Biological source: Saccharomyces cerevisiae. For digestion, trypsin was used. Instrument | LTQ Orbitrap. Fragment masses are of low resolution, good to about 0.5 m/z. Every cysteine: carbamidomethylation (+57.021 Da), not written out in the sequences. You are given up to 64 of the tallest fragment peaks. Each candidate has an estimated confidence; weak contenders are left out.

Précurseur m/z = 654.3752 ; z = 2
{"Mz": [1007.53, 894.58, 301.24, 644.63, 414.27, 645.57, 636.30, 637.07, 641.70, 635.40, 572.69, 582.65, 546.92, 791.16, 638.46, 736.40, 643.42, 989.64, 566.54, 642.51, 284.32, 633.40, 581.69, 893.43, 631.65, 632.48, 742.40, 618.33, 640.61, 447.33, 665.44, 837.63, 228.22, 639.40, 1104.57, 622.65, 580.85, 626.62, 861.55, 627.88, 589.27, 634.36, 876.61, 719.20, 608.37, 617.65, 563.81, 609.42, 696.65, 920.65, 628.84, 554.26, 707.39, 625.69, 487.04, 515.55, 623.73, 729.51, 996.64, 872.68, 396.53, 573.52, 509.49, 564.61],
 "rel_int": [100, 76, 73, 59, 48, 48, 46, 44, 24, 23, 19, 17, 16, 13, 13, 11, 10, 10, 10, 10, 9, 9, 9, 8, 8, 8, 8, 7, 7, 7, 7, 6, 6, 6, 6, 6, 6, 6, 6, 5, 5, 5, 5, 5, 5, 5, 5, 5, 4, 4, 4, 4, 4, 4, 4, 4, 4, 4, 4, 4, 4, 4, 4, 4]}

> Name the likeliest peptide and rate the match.
YHIGTAVLTAAGK[+6.0201] [99%]

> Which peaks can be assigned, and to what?
301.24 b2; 414.27 b3; 554.26 b5-H2O; 566.54 y6; 643.42 b6; 665.44 y7; 736.40 y8; 742.40 b7; 876.61 y10-H2O; 894.58 y10; 989.64 y11-H2O; 1007.53 y11

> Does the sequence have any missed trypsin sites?
No.

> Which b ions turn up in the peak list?
b2, b3, b6 and b7.